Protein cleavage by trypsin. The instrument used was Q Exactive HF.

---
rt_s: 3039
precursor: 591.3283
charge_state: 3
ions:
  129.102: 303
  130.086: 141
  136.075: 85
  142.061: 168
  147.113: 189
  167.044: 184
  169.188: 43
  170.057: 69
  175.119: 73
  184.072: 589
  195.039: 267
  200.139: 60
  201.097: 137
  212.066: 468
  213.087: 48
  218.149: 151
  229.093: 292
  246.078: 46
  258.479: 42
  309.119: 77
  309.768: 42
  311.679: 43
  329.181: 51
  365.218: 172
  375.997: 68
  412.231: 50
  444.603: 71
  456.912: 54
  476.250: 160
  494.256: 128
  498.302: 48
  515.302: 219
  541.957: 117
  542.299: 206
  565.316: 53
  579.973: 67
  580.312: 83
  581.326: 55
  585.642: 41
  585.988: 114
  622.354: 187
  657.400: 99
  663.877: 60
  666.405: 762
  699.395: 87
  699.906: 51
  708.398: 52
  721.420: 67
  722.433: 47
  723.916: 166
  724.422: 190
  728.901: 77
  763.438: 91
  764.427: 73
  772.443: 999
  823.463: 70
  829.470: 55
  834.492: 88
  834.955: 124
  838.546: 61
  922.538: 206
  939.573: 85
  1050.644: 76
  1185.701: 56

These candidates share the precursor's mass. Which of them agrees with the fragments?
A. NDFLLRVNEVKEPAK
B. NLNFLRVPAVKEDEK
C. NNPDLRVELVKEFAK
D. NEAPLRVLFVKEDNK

NNPDLRVELVKEFAK (C). The counts of b and y ions that match are 3 for A, 2 for B, 12 for C and 2 for D.

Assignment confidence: very high, 99%
Fragment annotation: 147.113: y1 +K; 218.149: y2 +A; 365.218: y3 +F; 494.256: y4 +E; 622.354: y5 +K; 311.679: y5²⁺; 721.420: y6 +V; 666.405: y11²⁺; 723.916: y12²⁺ +D; 772.443: y13²⁺ +P; 829.470: y14²⁺ +N; 229.093: b2 +NN; 129.102: y1-H2O; 130.086: y1-NH3; 200.139: y2-H2O; 476.250: y4-H2O; 657.400: y11-H2O²⁺; 763.438: y13-H2O²⁺; 212.066: b2-NH3; 309.119: b3-NH3; 201.097: a2; 585.642: p-NH3³⁺; 213.087: int. PD; 498.302: int. LRVE; 724.422: y12²⁺ M+1